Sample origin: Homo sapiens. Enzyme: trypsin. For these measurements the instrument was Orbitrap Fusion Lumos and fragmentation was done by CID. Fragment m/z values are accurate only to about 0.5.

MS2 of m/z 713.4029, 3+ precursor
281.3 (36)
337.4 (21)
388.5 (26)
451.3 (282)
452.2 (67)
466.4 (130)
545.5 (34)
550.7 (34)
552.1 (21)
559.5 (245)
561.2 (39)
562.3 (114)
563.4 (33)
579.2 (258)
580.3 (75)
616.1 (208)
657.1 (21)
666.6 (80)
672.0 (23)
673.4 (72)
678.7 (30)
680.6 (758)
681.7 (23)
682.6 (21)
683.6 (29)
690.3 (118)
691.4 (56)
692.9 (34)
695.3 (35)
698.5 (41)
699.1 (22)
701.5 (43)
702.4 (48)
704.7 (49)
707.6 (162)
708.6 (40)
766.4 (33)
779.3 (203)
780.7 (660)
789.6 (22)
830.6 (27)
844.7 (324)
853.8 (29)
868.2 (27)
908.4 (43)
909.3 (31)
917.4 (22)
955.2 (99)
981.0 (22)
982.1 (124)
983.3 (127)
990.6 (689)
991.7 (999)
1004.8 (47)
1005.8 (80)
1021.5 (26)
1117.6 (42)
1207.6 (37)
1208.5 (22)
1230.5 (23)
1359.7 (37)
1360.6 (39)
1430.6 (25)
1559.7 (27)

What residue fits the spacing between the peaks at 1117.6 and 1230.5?
It works out to 112.9, which fits leucine or isoleucine (L/I) (residue mass 113.1).

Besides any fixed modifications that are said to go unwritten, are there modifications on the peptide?
The answer is yes: a TMTpro tag on the N-terminus and a TMTpro tag on K13.

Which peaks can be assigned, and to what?
680.6 is b(9)++; 780.7 is b(11)++; 844.7 is b(12)++; 451.3 is y(1); 579.2 is y(2); 559.5 is b(7)++; 616.1 is b(8)++; 779.3 is y(4); 466.4 is b(5)++; 690.3 is y(3)-H2O; 562.3 is y(2)-NH3; 580.3 is y(2) isotope; 452.2 is y(1) isotope; 908.4 is y(5); 1117.6 is b(7); 561.2 is y(2)-H2O; 1360.6 is b(9) isotope; 1207.6 is y(8); 1359.7 is b(9); 563.4 is y(2)-NH3 isotope; 909.3 is y(5) isotope; 1559.7 is b(11); 868.2 is y(12)++; 1021.5 is y(6); 1430.6 is b(10); 1230.5 is b(8); 1208.5 is y(8) isotope

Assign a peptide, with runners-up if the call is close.
1. (+304.21)-VRELEGELEAEQK(+304.21) 0.99

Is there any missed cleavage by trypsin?
The peptide has 1, after R2.

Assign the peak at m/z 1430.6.
The peak at m/z 1430.6 comes from b(10), that is, the first 10 residues (VRELEGELEA), charge 1+.

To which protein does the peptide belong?
Myosin-6 (MYH6, P13533), residues 1821 to 1833.